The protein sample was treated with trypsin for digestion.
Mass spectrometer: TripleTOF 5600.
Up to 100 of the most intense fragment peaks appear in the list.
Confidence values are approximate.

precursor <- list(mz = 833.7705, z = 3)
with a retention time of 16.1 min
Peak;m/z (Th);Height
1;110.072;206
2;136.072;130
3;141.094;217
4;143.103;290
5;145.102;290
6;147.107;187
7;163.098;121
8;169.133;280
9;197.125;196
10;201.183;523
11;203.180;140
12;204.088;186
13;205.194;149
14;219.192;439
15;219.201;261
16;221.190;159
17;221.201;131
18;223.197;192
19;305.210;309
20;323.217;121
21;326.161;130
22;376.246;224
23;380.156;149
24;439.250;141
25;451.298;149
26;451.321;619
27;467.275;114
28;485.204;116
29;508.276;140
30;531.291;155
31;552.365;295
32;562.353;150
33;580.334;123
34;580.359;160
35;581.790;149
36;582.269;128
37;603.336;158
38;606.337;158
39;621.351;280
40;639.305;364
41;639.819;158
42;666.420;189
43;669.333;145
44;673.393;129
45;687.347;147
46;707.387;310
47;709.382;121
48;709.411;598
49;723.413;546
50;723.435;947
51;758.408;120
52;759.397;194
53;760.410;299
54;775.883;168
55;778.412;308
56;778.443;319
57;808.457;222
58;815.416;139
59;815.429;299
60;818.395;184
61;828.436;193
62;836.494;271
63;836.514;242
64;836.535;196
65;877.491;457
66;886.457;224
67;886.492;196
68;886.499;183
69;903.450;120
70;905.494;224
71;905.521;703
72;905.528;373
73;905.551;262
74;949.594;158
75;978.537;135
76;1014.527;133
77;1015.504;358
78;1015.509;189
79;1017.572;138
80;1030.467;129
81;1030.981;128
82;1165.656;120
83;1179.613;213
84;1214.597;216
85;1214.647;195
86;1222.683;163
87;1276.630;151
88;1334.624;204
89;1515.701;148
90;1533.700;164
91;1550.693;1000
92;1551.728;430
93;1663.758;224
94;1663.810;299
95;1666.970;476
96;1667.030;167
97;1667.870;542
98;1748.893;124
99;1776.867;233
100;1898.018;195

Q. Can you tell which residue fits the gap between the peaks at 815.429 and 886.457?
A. Observed difference: 71.028. Matching residue: alanine (A). Residue mass: 71.037.

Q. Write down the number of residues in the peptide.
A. Its length is 19 residues.

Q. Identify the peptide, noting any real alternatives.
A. (itraq8)-TGGTHGAEFDGTDLIGNTK(itraq8) 99%

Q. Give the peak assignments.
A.
m/z 451.321: y1
m/z 552.365: y2
m/z 723.435: y4
m/z 836.514: y5
m/z 949.594: y6
m/z 1165.656: y8
m/z 1222.683: y9
m/z 621.351: b4
m/z 758.408: b5
m/z 815.429: b6
m/z 886.457: b7
m/z 1015.509: b8
m/z 581.790: b9(2+)
m/z 639.305: b10(2+)
m/z 1334.624: b11
m/z 1550.693: b13
m/z 1776.867: b15
m/z 603.336: b4-H2O
m/z 110.072: Imm-H
m/z 305.210: cleaved tag

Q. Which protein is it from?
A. SEC1 family transport protein SLY1 (Ahy_B03g062164, A0A444ZT86), residues 331 to 349; number of other genes with the same peptide: 1.